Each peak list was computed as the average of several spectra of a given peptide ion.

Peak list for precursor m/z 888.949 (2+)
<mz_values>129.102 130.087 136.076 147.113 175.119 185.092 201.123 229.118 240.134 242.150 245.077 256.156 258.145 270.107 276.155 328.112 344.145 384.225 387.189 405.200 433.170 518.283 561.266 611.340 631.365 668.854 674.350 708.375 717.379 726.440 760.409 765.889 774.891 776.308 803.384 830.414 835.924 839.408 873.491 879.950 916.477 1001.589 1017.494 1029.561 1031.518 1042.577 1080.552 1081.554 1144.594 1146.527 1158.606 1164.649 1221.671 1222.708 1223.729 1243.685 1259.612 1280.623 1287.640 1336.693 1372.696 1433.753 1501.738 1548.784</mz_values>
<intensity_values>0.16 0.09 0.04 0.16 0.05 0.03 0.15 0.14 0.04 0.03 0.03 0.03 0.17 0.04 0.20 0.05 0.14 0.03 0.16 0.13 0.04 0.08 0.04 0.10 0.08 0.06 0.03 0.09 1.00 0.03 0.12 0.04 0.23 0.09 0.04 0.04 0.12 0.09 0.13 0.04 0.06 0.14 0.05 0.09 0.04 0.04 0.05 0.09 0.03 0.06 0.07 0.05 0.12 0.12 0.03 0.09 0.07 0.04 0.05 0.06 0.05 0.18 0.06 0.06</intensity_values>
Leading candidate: VEDPDGYKIELIEEK, probability 0.99
Chemical formula: C79H125N17O29
Intensity explained: 80%
Cleavages seen: 14 of 14
Protein: Lactoylglutathione lyase (gloA, P0AC81)
Position in protein: 113-127
Residues whose order the peaks leave open: none
Peak labels: 717.379 y12++, 774.891 y13++, 276.155 y2, 1433.753 y12, 258.145 y2-H2O, 129.102 y1-H2O, 387.189 y3-H2O, 147.113 y1, 201.123 a2, 229.118 b2, 344.145 b3, 1001.589 y8, 873.491 y7, 405.200 y3, 1221.671 y10, 760.409 y6, 611.340 y10++, 776.308 b7, 839.408 y14++, 130.087 y1-NH3, 708.375 y12-H2O++, 631.365 y5, 518.283 y4, 1259.612 b11, 1548.784 y13, 1501.738 b13, 1336.693 y11, 1146.527 b10, 668.854 y11++, 1372.696 b12, 328.112 int(DPD), 1164.649 y9, 1017.494 b9, 433.170 int(PDGY), 879.950 parent-H2O++, 561.266 int(PDGYK), 765.889 y13-H2O++, 270.107 int(PDG), 136.076 imm. Y, 830.414 y14-H2O++, 674.350 int(PDGYKI), 245.077 int(ED)

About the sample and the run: Source organism: Escherichia coli. The fragments were produced by HCD.